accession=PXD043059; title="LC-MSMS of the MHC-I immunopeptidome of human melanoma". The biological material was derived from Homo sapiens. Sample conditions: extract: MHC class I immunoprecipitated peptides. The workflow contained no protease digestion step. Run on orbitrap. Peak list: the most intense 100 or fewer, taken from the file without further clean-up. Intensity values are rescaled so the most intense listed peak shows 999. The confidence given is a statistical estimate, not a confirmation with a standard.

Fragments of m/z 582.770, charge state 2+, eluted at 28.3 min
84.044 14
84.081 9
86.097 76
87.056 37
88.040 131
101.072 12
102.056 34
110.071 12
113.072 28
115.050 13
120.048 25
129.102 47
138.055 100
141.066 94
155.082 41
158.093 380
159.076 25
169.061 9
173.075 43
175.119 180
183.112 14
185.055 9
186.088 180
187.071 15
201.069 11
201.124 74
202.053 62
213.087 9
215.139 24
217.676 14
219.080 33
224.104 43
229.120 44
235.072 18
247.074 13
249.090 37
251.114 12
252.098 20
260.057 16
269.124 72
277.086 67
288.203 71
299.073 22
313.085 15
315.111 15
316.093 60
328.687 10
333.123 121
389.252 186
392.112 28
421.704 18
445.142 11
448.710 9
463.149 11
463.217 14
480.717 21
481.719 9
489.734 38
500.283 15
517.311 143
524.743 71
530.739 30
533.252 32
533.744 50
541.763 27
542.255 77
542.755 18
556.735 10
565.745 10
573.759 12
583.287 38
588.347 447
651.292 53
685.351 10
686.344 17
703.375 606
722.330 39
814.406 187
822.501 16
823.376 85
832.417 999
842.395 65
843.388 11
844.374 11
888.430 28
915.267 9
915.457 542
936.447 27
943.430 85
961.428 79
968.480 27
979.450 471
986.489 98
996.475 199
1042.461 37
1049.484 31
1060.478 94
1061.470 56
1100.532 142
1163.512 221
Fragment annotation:
- y1 +R, 175.119
- y2 +L, 288.203
- y3 +T, 389.252
- y4 +Q, 517.311
- y5 +A, 588.347
- y6 +D, 703.375
- y7 +E, 832.417
- y8 +M[Oxidation], 979.450
- b2 +NA, 186.088
- b3 +M[Oxidation], 333.123
- y4-17, 500.283
- y6-17, 686.344
- y7-18, 814.406
- y8-64, 915.457
- y9-64, 986.489
- b2-17, 169.061
- b3-64, 269.124
- b3-18, 315.111
- b3-17, 316.093
- b4-17, 445.142
- a1, 87.056
- a2, 158.093
- internal DA-28, 159.076
- internal DA, 187.071
- internal TL, 215.139
- internal AM[Oxidation], 219.080
- internal M[Oxidation]E-28, 249.090
- internal M[Oxidation]E, 277.086
- internal M[Oxidation]ED, 392.112
- internal AM[Oxidation]ED, 463.149
- imm E-18, 84.044
- imm L/I, 86.097
- imm D, 88.040
- imm Q, 101.072
- imm E, 102.056
First choice: NAM[Oxidation]EDAQTLR, near certain
PTMs: oxidation on M3 | Formula: C45H77N15O19S | Theoretical neutral mass: 1163.5241 Da | Bonds covered: 8 of 9 | Organism: Homo sapiens | Observed mass: 1163.525 Da